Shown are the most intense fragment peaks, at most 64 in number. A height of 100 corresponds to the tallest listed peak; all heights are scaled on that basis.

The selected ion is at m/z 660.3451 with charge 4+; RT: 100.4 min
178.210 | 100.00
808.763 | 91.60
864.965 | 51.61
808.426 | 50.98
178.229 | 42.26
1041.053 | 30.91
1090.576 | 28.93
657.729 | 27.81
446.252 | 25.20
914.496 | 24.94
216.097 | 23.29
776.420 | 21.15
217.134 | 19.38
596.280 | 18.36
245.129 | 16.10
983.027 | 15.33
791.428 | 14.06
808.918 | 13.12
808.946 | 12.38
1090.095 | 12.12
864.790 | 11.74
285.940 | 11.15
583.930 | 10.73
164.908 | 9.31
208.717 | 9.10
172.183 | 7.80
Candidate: SQPFVDHVFTFTILDNRIWFR
Estimated confidence: 90%
Theoretical neutral mass: 2637.3492 Da
Mass error: +0.8 ppm
Matched intensity: 45%
Taxon: Homo sapiens
Neutral mass: 2637.351 Da
Labelled peaks: 808.763 [y19(3+) isotope], 864.965 [y13(2+)], 808.426 [y19(3+)], 446.252 [y6(2+)], 914.496 [y14(2+)], 216.097 [b2], 596.280 [internal PFVDH], 983.027 [y15(2+)], 791.428 [y12(2+)]

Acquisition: The analysed material came from Homo sapiens. Enzymatic digestion was performed using trypsin. Measured on Orbitrap Fusion Lumos (HCD).